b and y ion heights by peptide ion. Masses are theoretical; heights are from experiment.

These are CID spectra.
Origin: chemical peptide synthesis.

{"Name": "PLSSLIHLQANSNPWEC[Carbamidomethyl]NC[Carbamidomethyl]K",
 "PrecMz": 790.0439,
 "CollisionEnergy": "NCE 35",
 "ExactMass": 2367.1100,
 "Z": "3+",
 "mass": [298.176,307.143,355.633,374.721,385.208,421.186,431.263,448.673,495.293,497.199,498.292,530.811,554.221,581.217,587.833,597.737,611.376,631.349,654.758,688.370,690.277,710.260,736.896,748.435,754.306,810.848,829.936,861.519,879.378,894.457,896.339,935.920,974.473,989.578,992.462,993.392,1031.494,1035.978,1060.615,1079.494,1107.435,1136.036,1174.658,1194.467,1261.690,1308.510,1375.733,1379.547,1472.786,1507.605,1620.689,1757.748],
 "ab": [29,20,15,13,20,51,28,15,79,457,77,60,58,203,85,38,65,110,58,371,56,244,73,118,71,49,52,74,178,147,163,98,52,104,37,914,31,109,82,1000,117,88,61,76,34,57,175,38,2,11,9,2],
 "ann": ["b(3)","y(2)","y(5)^2+","b(7)^2+","b(4)","y(3)","b(8)^2+","y(6)^2+","b(9)^2+","y(7)^2+","b(5)","b(10)^2+","y(8)^2+","y(4)","b(11)^2+","y(9)^2+","b(6)","b(12)^2+","y(10)^2+","b(13)^2+","y(11)^2+","y(5)","b(14)^2+","b(7)","y(12)^2+","y(13)^2+","b(15)^2+","b(8)","y(14)^2+","b(16)^2+","y(6)","y(15)^2+","b(17)^2+","b(9)","y(16)^2+","y(7)","b(18)^2+","y(17)^2+","b(10)","y(18)^2+","y(8)","y(19)^2+","b(11)","y(9)","b(12)","y(10)","b(13)","y(11)","b(14)","y(12)","y(13)","y(14)"]}

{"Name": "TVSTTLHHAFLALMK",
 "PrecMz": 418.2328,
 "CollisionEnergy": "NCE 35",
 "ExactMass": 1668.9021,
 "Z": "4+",
 "mass": [147.113,196.122,201.123,231.641,278.153,288.155,288.183,293.156,356.532,361.717,365.858,370.701,389.203,391.237,394.227,397.236,427.231,439.230,462.274,465.765,474.749,490.251,490.603,508.606,523.625,534.295,548.283,575.359,590.837,603.335,604.825,640.343,641.360,691.884,696.885,722.427,735.400,740.394,762.406,877.453,930.523,948.490],
 "ab": [6,4,58,8,12,16,16,3,26,13,19,6,6,34,27,15,4,4,59,11,20,6,1000,3,36,58,72,26,18,1,35,15,43,5,4,6,1,1,1,1,1,1],
 "ann": ["y(1)","y(3)^2+","b(2)","y(4)^2+","y(2)","b(3)","y(5)^2+","b(8)^3+","y(9)^3+","y(6)^2+","b(10)^3+","b(7)^2+","b(4)","y(3)","y(10)^3+","y(7)^2+","b(12)^3+","b(8)^2+","y(4)","y(8)^2+","b(9)^2+","b(5)","y(13)^3+","b(14)^3+","y(14)^3+","y(9)^2+","b(10)^2+","y(5)","y(10)^2+","b(6)","b(11)^2+","b(12)^2+","y(11)^2+","y(12)^2+","b(13)^2+","y(6)","y(13)^2+","b(7)","b(14)^2+","b(8)","y(8)","b(9)"]}

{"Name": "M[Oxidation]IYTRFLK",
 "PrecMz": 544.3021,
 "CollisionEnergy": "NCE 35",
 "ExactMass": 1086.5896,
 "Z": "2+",
 "mass": [260.197,261.127,282.187,341.173,407.265,414.242,414.707,424.190,471.249,525.238,563.366,664.414,681.339,827.477,828.407,940.561,941.491],
 "ab": [94,165,9,36,97,304,304,195,189,279,111,477,151,1000,569,115,718],
 "ann": ["y(2)","b(2)","y(4)^2+","b(5)^2+","y(3)","y(6)^2+","b(6)^2+","b(3)","b(7)^2+","b(4)","y(4)","y(5)","b(5)","y(6)","b(6)","y(7)","b(7)"]}

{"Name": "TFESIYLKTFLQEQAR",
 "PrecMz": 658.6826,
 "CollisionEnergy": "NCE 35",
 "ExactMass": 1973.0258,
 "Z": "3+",
 "mass": [246.156,249.123,252.132,316.162,372.704,374.215,378.166,446.238,465.198,496.762,503.257,542.290,560.809,578.282,615.824,617.351,631.316,672.366,698.883,736.395,741.345,744.400,755.425,798.941,800.917,854.429,863.462,891.468,900.464,982.524,992.516,1083.572,1230.641,1233.695,1343.725,1471.783],
 "ab": [6,83,1,8,12,23,35,9,20,16,60,35,131,41,16,113,107,15,501,32,17,61,105,361,26,110,1000,16,29,5,11,9,15,1,7,1],
 "ann": ["y(2)","b(2)","y(4)^2+","y(5)^2+","y(6)^2+","y(3)","b(3)","y(7)^2+","b(4)","y(8)^2+","y(4)","b(9)^2+","y(9)^2+","b(5)","b(10)^2+","y(10)^2+","y(5)","b(11)^2+","y(11)^2+","b(12)^2+","b(6)","y(6)","y(12)^2+","y(13)^2+","b(13)^2+","b(7)","y(14)^2+","y(7)","b(15)^2+","b(8)","y(8)","b(9)","b(10)","y(10)","b(11)","b(12)"]}

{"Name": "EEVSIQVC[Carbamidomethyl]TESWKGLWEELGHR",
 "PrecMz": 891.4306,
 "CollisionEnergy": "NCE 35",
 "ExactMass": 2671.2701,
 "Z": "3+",
 "mass": [312.178,358.161,369.199,445.193,482.283,520.270,548.780,558.277,611.326,686.336,705.867,740.369,749.383,785.404,788.869,813.905,817.380,864.429,873.922,926.448,944.444,945.435,993.978,1031.483,1039.532,1046.482,1058.007,1096.553,1114.549,1158.066,1175.525,1181.057,1207.600,1224.648,1249.586,1262.557,1272.121,1410.728,1448.636,1626.802,1633.753,1727.850,1746.837],
 "ab": [26,37,23,13,21,36,12,57,39,24,96,131,165,90,87,117,42,849,795,69,521,167,473,64,51,36,1000,95,255,477,44,44,247,39,63,26,22,16,10,6,12,2,3],
 "ann": ["y(2)","b(3)","y(3)","b(4)","y(4)","y(8)^2+","y(9)^2+","b(5)","y(5)","b(6)","y(11)^2+","y(6)","y(12)^2+","b(7)","b(13)^2+","y(13)^2+","b(14)^2+","y(14)^2+","b(15)^2+","y(7)","y(15)^2+","b(8)","y(16)^2+","b(17)^2+","y(8)","b(9)","y(17)^2+","y(9)","y(18)^2+","y(19)^2+","b(10)","b(20)^2+","y(20)^2+","y(10)","b(21)^2+","b(11)","y(21)^2+","y(11)","b(12)","y(13)","b(14)","y(14)","b(15)"]}

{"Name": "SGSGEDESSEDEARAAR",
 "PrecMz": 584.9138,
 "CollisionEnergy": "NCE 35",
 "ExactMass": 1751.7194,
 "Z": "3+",
 "mass": [175.119,232.093,237.151,246.156,272.669,289.114,317.193,337.191,394.704,418.157,459.225,473.294,502.741,533.184,544.331,546.257,610.779,662.226,668.292,673.374,718.774,732.813,749.258,754.293,761.324,789.811,804.840,833.351,836.290,917.444,965.333,1004.476,1080.360,1091.508,1209.403],
 "ab": [6,67,5,7,151,18,5,119,76,86,70,20,114,62,23,788,404,34,1000,20,8,536,16,9,952,7,707,80,4,3,6,3,10,1,5],
 "ann": ["y(1)","b(3)","y(4)^2+","y(2)","y(5)^2+","b(4)","y(3)","y(6)^2+","y(7)^2+","b(5)","y(8)^2+","y(4)","y(9)^2+","b(6)","y(5)","y(10)^2+","y(11)^2+","b(7)","y(12)^2+","y(6)","b(14)^2+","y(13)^2+","b(8)","b(15)^2+","y(14)^2+","b(16)^2+","y(15)^2+","y(16)^2+","b(9)","y(8)","b(10)","y(9)","b(11)","y(10)","b(12)"]}

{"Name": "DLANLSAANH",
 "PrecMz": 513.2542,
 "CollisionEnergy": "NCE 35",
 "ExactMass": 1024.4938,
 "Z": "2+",
 "mass": [156.077,229.118,250.117,270.120,300.155,341.157,363.680,399.199,412.194,414.198,455.741,499.226,527.282,612.310,614.314,685.352,726.353,756.389,797.390,870.432,910.474],
 "ab": [54,311,2,65,176,166,21,179,314,171,67,1000,502,347,140,67,473,46,499,27,1],
 "ann": ["y(1)","b(2)","y(5)^2+","y(2)","b(3)","y(3)","y(7)^2+","y(8)^2+","y(4)","b(4)","y(9)^2+","y(5)","b(5)","y(6)","b(6)","b(7)","y(7)","b(8)","y(8)","b(9)","y(9)"]}

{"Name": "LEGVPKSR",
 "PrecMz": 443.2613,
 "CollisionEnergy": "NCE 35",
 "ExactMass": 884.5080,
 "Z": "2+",
 "mass": [175.119,243.134,244.153,262.151,293.687,300.155,322.198,356.205,386.719,390.246,399.224,487.299,496.277,586.367,624.372,643.389,711.404,772.431],
 "ab": [6,199,118,15,5,136,318,2,148,16,163,1000,3,24,2,424,5,22],
 "ann": ["y(1)","b(2)","y(4)^2+","y(2)","y(5)^2+","b(3)","y(6)^2+","b(7)^2+","y(7)^2+","y(3)","b(4)","y(4)","b(5)","y(5)","b(6)","y(6)","b(7)","y(7)"]}